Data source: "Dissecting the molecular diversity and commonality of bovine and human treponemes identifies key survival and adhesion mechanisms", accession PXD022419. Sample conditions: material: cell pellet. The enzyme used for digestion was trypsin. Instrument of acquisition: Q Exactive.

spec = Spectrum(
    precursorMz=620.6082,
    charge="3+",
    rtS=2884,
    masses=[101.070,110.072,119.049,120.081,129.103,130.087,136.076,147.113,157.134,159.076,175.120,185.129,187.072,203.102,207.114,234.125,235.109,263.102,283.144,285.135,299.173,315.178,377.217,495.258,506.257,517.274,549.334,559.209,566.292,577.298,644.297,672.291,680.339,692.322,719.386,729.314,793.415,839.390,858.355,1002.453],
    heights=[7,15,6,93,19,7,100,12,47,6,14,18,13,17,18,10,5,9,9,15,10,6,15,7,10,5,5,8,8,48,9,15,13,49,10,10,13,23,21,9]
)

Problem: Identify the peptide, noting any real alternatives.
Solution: FHGC[+57.0215]GLGEYFDAETTR (secure)

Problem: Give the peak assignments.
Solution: 110.072 (imm H), 120.081 (imm F), 136.076 (imm Y), 159.076 (int GE-CO), 175.120 (y1+), 187.072 (int GE), 203.102 (int TT), 235.109 (int FD-CO), 263.102 (int FD), 285.135 (b2+), 377.217 (y3+), 506.257 (y4+), 559.209 (b5+), 577.298 (y5+), 644.297 (a6+), 672.291 (b6+), 692.322 (y6+), 729.314 (b7+), 839.390 (y7+), 858.355 (b8+), 1002.453 (y8+)

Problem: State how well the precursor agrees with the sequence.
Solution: From the calculated m/z, 620.6054, an error of +4.5 ppm follows.

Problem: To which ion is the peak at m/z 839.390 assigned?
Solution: The peak at m/z 839.390 belongs to y7+, i.e. the last 7 residues (FDAETTR), charge 1+.

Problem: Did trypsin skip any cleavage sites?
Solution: None were missed.